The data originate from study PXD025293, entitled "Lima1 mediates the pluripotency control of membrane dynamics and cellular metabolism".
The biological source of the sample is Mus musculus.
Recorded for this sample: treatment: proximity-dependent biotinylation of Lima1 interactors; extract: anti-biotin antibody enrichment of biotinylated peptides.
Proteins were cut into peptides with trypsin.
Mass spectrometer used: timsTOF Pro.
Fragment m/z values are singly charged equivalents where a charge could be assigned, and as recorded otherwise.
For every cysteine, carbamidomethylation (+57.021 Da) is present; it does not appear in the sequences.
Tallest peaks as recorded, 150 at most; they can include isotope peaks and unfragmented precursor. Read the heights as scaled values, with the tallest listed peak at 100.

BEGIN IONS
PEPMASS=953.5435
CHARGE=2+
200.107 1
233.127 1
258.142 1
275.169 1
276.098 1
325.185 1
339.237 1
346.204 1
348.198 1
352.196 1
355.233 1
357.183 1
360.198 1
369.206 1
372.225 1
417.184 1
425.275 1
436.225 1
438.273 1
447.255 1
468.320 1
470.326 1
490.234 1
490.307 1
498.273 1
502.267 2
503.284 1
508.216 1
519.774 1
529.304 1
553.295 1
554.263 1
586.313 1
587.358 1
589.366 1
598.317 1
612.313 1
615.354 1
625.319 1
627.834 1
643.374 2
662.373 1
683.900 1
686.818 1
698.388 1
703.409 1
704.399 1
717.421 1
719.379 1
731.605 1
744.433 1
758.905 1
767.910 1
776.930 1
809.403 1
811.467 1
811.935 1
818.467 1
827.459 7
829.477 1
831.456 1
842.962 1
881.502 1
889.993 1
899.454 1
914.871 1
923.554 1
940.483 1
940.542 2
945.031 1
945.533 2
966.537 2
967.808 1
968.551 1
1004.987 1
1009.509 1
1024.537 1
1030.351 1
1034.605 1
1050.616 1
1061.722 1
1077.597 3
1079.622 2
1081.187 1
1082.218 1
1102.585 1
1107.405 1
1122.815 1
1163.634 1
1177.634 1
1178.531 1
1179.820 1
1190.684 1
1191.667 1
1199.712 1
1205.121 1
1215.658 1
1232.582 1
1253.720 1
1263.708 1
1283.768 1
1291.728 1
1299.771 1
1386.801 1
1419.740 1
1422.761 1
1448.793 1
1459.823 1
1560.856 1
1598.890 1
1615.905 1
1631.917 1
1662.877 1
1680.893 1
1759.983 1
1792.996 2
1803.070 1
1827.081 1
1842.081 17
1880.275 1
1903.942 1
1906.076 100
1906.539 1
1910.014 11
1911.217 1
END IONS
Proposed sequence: LLQM[Oxidation]ITIHLPSPVTAQK [99%]
PTMs: oxidation on M4; Precursor error: -1.7 ppm; Bond coverage: 13 of 16; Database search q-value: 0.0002; Protein: Elongation factor 2 (Eef2, P58252); Species: Mus musculus; Specificity: one end was not made by the enzyme; Order not shown by the fragments: L2-Q3, P10-S11, P12-V13
Ions assigned:
258.142,y2-NH3
275.169,y2
346.204,y3
355.233,b3
447.255,y4
502.267,b4
587.358,a5
598.317,b5-NH3
615.354,b5
643.374,y6
698.388,b6-H2O
767.910,y14-NH3^2
811.467,b7-H2O
827.459,y8
829.477,b7
831.456,y15-H2O^2
940.542,y9
945.031,precursor-NH3^2
945.533,precursor-NH3^2+i
966.537,b8
1077.597,y10
1079.622,b9
1190.684,y11
1199.712,b11-CH4SO
1263.708,b11
1291.728,y12
1386.801,y13-H2O
1459.823,b13
1560.856,b14
1615.905,y15-CH4SO
1631.917,b15
1662.877,y15-NH3
1759.983,b16
1792.996,y16
1906.076,precursor